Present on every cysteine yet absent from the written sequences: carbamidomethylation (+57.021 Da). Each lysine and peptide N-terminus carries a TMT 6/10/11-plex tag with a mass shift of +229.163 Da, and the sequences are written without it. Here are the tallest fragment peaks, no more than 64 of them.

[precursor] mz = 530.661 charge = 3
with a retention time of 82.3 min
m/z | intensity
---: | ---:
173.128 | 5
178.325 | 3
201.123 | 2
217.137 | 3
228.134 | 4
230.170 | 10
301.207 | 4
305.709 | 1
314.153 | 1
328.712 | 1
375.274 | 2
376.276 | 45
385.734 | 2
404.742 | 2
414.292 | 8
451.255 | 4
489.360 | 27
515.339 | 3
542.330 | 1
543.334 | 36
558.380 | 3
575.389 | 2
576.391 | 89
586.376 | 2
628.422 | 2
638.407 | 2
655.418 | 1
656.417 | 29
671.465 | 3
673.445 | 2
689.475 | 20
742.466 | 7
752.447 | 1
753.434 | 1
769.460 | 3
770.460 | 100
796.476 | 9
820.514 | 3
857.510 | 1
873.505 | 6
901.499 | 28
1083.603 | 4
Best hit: ALELNMLSLK
Probability correct: 99%
Modified residues: only the fixed ones | Elemental formula: C66[13C]8H130N14[15N]2O19S | Theoretical neutral mass: 1588.9628 Da | Organism: Homo sapiens | Order not shown by the fragments: none
Fragment assignments: y(1) (376.28) | y(2) (489.36) | y(3) (576.39) | y(4) (689.48) | y(5) (820.51) | b(1) (301.21) | b(2) (414.29) | b(3) (543.33) | b(4) (656.42) | b(5) (770.46) | b(6) (901.50) | y(3)-H2O (558.38) | y(4)-H2O (671.47) | b(4)-H2O (638.41) | b(5)-H2O (752.45) | b(5)-NH3 (753.43) | b(8)-H2O (1083.60) | a(3) (515.34) | a(4) (628.42) | a(5) (742.47) | a(6) (873.51) | internal-LS-CO (173.13) | internal-LS (201.12) | internal-LN (228.13) | whole tag (230.17)

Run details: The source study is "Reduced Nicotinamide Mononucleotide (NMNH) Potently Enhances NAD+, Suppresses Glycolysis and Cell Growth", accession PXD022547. This sample is of Homo sapiens origin. Sample details: material: cultured cells. Protease for the digest: trypsin. Data were collected with HCD fragmentation on Orbitrap Fusion Lumos.